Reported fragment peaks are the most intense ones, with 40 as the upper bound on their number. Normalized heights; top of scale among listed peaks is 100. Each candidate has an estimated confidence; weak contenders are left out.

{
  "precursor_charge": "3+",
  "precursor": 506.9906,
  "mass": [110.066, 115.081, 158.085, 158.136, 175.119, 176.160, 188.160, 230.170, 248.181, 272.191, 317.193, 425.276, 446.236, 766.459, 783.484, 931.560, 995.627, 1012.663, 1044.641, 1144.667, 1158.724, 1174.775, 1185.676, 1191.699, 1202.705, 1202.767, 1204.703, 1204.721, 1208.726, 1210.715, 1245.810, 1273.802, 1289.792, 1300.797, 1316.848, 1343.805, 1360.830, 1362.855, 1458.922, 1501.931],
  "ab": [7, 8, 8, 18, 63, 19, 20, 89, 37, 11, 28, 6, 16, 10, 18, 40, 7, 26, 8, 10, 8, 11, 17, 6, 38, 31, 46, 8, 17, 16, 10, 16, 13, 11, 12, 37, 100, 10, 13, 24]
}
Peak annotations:
| m/z | ion |
|---|---|
| 175.119 | y1 |
| 230.170 | intact tag |
| 317.193 | y3 |
| 446.236 | y4 |
| 1174.775 | a4 |
| 1202.767 | b4 |
| 1245.810 | a5 |
| 1273.802 | b5 |
Proposed peptide: (+229.16)-K(+229.16)K(+229.16)EEAAR
Reliability: 98%
Chemical formula: C58[13C]12H122N15[15N]3O18
Backbone bonds with an ion: 4 of 6
From protein: Cysteine--tRNA ligase, cytoplasmic (CARS1, P49589)
Protein positions: 664-670
Residues whose order the peaks leave open: K1-E3

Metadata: Sample: Homo sapiens. The sample: material: secretome (cell culture supernatant). Protein cleavage by trypsin. Instrument for these spectra: Q Exactive.